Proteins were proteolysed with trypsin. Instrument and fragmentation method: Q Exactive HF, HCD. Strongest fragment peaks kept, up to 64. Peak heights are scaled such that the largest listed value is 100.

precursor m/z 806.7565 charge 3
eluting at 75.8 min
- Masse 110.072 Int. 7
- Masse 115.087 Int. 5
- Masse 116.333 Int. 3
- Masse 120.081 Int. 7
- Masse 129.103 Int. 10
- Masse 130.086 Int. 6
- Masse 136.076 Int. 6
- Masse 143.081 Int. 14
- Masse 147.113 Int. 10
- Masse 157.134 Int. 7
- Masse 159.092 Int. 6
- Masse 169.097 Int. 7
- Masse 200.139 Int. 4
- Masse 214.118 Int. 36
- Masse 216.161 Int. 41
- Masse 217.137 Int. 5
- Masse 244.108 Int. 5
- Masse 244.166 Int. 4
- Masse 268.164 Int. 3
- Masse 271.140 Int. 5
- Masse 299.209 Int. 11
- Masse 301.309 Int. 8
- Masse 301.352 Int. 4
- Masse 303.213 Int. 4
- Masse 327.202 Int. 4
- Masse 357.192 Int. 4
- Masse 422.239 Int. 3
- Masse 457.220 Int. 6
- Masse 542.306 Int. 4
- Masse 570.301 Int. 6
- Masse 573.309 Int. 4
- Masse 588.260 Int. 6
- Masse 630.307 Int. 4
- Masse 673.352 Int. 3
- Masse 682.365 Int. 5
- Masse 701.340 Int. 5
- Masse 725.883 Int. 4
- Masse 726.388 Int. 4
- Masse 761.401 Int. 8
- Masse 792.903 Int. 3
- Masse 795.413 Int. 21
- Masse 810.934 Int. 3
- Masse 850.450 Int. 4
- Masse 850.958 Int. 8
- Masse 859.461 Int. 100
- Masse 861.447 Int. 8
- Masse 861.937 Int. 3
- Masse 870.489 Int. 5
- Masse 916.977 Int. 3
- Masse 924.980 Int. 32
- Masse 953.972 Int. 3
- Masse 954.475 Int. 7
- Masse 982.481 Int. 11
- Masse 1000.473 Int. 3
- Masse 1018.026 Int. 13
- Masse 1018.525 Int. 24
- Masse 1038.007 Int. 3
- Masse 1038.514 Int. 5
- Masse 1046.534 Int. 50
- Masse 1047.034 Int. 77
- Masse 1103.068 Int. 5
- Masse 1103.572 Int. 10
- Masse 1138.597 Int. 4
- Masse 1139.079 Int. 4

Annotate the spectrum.
147.113 -> y1; 303.213 -> y2; 682.365 -> y12^2+; 725.883 -> y13^2+; 761.401 -> y14^2+; 810.934 -> y15^2+; 859.461 -> y16^2+; 924.980 -> y17^2+; 1018.026 -> y18^2+; 1046.534 -> y19^2+; 1103.068 -> y20^2+; 1138.597 -> y21^2+; 143.081 -> b2; 214.118 -> b3; 327.202 -> b4; 570.301 -> b6; 701.340 -> b7; 129.103 -> y1-H2O; 130.086 -> y1-NH3; 542.306 -> y4-H2O; 850.450 -> y16-H2O^2+; 1038.007 -> y19-NH3^2+; 115.087 -> a2; 299.209 -> a4; 673.352 -> a7; 169.097 -> internal-PA; 244.108 -> internal-GW; 268.164 -> internal-PVA; 357.192 -> internal-IGW; 159.092 -> Imm-W; 726.388 -> y13^2+ iso1; 850.958 -> y16-H2O^2+ iso1; 1018.525 -> y18^2+ iso1; 1038.514 -> y19-NH3^2+ iso1; 1047.034 -> y19^2+ iso1; 1103.572 -> y20^2+ iso1

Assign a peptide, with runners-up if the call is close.
AAAIGWMPVASGPMPAPPRQERK (confidence 99%)

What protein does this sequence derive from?
A-type voltage-gated potassium channel KCND2 (Kcnd2, Q9Z0V2), residues 14 to 36.